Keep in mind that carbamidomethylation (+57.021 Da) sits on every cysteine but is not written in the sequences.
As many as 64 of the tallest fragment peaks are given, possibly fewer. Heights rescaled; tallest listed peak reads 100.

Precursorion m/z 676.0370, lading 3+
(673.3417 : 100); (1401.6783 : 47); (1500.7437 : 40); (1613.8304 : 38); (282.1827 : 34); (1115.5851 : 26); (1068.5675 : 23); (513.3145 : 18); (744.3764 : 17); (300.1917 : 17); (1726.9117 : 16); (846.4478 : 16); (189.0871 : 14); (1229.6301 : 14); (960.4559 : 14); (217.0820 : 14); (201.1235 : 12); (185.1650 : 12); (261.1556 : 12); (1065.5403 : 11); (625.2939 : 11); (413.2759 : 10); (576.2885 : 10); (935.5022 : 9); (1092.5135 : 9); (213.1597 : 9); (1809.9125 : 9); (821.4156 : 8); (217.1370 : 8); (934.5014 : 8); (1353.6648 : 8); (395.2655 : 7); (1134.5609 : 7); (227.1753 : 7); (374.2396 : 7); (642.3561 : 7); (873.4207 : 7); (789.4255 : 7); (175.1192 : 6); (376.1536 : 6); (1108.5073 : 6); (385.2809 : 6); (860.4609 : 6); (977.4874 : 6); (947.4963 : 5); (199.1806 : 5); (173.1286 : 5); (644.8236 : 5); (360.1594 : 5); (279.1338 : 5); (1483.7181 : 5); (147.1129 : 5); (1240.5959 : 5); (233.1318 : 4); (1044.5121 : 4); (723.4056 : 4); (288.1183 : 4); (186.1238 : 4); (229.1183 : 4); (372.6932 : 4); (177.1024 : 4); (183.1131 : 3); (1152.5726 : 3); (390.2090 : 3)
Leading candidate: LSVILVGDNPASHSYVLNK (confidence 0.99)
Chemical formula: C91H148N24O28 | Error: -0.2 ppm | Intensity explained: 46% | From protein: Bifunctional methylenetetrahydrofolate dehydrogenase/cyclohydrolase, mitochondrial (Mthfd2, P18155) | Peptide ends: one end was not made by the enzyme
Fragment ions:
147.1129: y1
261.1556: y2
374.2396: y3
723.4056: y6
860.4609: y7
947.4963: y8
1115.5851: y10
1229.6301: y11
1401.6783: y13
1500.7437: y14
1613.8304: y15
1726.9117: y16
201.1235: b2
300.1917: b3
413.2759: b4
1483.7181: y14-17
183.1131: b2-18
282.1827: b3-18
395.2655: b4-18
173.1286: a2
385.2809: a4
185.1650: int VI-28
199.1806: int IL-28
213.1597: int VI
227.1753: int IL

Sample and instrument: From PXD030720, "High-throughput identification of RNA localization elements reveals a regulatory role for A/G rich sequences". Species sampled: Mus musculus. Sample conditions: material: RNA pull-down eluate from differentiated neuronal cell lysate; extract: desthiobiotinylated RNA affinity purification. The digest was prepared with trypsin. Spectra were acquired on Q Exactive HF. These are deconvoluted peaks, so an ion of higher charge, the precursor included, can appear at its 1+ m/z.